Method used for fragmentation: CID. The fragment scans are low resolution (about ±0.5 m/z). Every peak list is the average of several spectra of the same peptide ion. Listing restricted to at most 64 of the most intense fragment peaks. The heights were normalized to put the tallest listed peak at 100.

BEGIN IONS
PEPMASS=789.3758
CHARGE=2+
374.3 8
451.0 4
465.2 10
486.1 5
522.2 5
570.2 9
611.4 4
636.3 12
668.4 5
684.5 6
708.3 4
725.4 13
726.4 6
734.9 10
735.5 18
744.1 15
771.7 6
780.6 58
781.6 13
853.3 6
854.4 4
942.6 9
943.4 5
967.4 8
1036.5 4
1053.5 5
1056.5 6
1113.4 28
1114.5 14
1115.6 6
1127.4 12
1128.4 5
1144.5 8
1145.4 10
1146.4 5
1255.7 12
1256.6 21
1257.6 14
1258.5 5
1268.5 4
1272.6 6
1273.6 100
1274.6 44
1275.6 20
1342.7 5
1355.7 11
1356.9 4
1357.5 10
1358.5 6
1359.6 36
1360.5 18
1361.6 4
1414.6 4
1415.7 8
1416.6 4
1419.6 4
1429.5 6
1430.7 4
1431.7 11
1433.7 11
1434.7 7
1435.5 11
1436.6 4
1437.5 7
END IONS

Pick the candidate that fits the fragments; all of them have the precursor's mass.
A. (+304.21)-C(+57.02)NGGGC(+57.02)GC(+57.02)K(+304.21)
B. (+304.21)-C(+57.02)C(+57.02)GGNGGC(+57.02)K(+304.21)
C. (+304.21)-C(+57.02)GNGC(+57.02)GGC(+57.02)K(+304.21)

Result: C, (+304.21)-C(+57.02)GNGC(+57.02)GGC(+57.02)K(+304.21).

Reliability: very strong, 99%
Matched peaks: y2 (611.4), y3 (668.4), y4 (725.4), y6 (942.6), y7 (1056.5), y8 (1113.4), b1 (465.2), b2 (522.2), b3 (636.3), b5 (853.3), b7 (967.4), b8 (1127.4), y4-NH3 (708.3), parent-H2O 2+ (780.6), y4 isotope (726.4), b5 isotope (854.4), y6 isotope (943.4), y8 isotope (1114.5), b8 isotope (1128.4)